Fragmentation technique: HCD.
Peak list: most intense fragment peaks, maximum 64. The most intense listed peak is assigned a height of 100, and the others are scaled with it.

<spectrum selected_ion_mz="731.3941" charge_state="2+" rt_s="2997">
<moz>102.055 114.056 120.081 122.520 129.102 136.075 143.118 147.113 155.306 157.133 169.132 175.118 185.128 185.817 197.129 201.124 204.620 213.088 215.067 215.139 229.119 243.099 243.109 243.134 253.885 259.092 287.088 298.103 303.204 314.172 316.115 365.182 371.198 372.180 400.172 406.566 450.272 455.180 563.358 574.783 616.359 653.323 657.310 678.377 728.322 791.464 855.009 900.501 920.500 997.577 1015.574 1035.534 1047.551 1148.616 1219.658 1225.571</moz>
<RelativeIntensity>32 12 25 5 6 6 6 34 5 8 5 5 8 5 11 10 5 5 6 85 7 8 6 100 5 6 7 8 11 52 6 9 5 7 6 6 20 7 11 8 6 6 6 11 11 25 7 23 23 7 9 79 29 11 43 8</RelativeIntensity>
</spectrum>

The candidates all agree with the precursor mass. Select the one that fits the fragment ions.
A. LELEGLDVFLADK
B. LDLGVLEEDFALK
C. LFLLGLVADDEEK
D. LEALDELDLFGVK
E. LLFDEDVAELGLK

D

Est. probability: 99%
Labelled peaks:
147.113	y1
303.204	y3
450.272	y4
563.358	y5
678.377	y6
791.464	y7
920.500	y8
1035.534	y9
1148.616	y10
1219.658	y11
243.134	b2
314.172	b3
129.102	y1-H2O
653.323	b6-H2O
215.139	a2
157.133	int. AL-CO
185.128	int. AL
201.124	int. LD-CO
229.119	int. LD
102.055	immonium E
120.081	immonium F